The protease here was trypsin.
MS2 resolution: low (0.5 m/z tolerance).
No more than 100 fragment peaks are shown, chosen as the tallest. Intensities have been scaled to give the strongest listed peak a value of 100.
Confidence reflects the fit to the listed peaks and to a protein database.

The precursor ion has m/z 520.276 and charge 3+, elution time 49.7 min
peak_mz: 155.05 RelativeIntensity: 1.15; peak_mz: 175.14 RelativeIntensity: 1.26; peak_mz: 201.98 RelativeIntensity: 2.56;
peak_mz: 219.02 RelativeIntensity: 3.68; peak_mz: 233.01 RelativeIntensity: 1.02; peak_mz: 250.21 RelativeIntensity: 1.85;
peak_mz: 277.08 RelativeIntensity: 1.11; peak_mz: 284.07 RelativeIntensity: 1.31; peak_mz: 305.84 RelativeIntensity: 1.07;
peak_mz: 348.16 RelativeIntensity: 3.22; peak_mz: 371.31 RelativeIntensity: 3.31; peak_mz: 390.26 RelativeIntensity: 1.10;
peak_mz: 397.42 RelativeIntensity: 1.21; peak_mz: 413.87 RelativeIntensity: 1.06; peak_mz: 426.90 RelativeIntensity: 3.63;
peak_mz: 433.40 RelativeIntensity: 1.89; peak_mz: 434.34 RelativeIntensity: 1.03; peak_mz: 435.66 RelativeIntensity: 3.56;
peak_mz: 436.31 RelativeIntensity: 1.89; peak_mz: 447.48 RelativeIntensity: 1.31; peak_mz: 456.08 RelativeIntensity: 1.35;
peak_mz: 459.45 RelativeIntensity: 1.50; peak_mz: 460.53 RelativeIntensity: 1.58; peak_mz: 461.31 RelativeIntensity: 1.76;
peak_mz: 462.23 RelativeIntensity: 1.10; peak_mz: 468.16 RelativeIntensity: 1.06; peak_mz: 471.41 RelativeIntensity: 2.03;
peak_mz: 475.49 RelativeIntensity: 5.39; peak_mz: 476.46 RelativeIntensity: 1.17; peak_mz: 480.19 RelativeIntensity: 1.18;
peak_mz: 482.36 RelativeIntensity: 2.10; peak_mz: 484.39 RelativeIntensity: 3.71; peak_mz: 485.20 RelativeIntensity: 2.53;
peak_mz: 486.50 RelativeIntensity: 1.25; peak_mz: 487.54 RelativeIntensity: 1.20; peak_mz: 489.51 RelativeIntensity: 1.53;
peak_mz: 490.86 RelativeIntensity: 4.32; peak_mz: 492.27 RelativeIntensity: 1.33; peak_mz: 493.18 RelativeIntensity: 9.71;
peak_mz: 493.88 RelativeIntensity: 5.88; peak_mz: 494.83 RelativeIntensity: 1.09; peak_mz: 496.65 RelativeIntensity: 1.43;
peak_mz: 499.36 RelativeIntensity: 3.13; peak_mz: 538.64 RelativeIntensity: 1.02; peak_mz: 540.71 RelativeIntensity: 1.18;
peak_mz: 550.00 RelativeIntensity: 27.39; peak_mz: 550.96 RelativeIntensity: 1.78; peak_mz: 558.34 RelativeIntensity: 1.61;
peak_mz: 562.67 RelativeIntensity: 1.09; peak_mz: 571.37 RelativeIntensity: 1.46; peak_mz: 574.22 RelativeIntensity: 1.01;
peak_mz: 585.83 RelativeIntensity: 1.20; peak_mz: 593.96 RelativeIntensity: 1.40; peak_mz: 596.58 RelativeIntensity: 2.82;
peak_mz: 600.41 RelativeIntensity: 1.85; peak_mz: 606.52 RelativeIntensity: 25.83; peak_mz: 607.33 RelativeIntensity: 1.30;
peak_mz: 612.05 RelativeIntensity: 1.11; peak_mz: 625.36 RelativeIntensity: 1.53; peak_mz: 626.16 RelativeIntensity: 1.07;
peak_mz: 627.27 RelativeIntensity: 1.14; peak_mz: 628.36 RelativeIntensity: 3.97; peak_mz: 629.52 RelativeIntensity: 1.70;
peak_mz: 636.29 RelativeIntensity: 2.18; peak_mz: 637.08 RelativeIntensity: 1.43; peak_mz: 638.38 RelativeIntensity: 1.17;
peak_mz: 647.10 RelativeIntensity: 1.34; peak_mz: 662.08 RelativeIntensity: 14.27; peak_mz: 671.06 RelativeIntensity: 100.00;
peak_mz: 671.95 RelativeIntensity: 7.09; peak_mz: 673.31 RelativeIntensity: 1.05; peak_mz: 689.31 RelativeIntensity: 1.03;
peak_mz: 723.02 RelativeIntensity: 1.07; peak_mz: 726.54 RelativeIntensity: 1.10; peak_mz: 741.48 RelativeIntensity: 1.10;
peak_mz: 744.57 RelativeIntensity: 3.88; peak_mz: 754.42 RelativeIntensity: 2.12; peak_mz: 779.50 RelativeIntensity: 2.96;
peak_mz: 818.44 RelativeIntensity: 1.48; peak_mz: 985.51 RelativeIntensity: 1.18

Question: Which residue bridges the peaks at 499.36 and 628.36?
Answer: That is a gap of 129.00, so it matches glutamate (E) (residue mass 129.04).

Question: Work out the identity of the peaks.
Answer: y4 = 499.36; y5 = 628.36; y6 2+ = 371.31; y7 2+ = 435.66; y8 2+ = 493.18; y9 2+ = 550.00; y10 2+ = 606.52; y11 2+ = 671.06; y12 2+ = 744.57; b2 = 219.02; b3 = 348.16; y4-NH3 = 482.36; y7-H2O 2+ = 426.90; y8-H2O 2+ = 484.39; y11-H2O 2+ = 662.08; y5 iso1 = 629.52

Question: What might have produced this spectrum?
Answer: AM(+15.99)EIIDELEPVKR
Match confidence: firm, 99%
Other contenders: nothing close

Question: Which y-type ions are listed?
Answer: y4, y5, y6, y7, y8, y9, y10, y11 and y12.

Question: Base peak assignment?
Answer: The ion y11 2+ gives the peak at m/z 671.06; it corresponds to the last 11 residues (EIIDELEPVKR), charge 2+.